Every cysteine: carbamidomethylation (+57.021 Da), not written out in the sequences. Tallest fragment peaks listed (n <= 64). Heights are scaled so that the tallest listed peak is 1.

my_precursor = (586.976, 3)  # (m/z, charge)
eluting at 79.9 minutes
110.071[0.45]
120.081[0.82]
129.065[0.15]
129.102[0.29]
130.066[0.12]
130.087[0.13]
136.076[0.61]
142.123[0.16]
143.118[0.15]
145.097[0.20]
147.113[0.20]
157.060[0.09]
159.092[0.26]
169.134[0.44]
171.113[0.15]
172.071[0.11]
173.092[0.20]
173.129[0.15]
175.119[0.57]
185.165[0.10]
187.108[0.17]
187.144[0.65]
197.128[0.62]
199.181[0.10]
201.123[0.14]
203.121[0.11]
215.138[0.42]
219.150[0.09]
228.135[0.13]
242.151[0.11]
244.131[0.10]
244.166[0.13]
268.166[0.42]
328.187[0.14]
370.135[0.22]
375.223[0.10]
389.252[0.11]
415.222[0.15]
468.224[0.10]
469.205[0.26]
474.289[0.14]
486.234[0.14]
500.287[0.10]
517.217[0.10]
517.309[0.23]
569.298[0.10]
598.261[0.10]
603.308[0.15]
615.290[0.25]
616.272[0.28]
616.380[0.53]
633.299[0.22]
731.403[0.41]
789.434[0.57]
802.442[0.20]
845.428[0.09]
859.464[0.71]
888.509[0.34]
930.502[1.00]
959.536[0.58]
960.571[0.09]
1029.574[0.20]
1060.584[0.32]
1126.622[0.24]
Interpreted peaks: 175.12 y1 +R | 389.25 y3 +TL | 517.31 y4 +Q | 616.38 y5 +V | 731.40 y6 +D | 802.44 y7 +A | 859.46 y8 +G | 930.50 y9 +A | 1029.57 y10 +V | 1126.62 y11 +P | 172.07 b2 +NG | 486.23 b6 | 633.30 b7 +F | 500.29 y4-NH3 | 370.14 b5-NH3 | 468.22 b6-H2O | 469.21 b6-NH3 | 615.29 b7-H2O | 616.27 b7-NH3 | 129.07 GA internal | 143.12 AV-CO internal | 169.13 PV-CO internal | 171.11 AV internal | 187.14 TL-CO internal | 197.13 PV internal | 215.14 TL internal | 228.14 VQ internal | 268.17 PVA internal | 120.08 imm F
Matches:
* NGSGAVFPVAGADVQTLR	99%
Cleavages seen: 12 of 17 | Neutral mass: 1757.906 Da | Stretches of unproven order: N1-G2, S3-V6, T16-L17

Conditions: The sample was prepared from Homo sapiens. Recorded for this sample: material: urine; method: Orbitrap Exploris 480, FAIMS 3 compensation voltages, 180 min gradient. Proteolysis was carried out with trypsin. MS/MS fragmentation: HCD.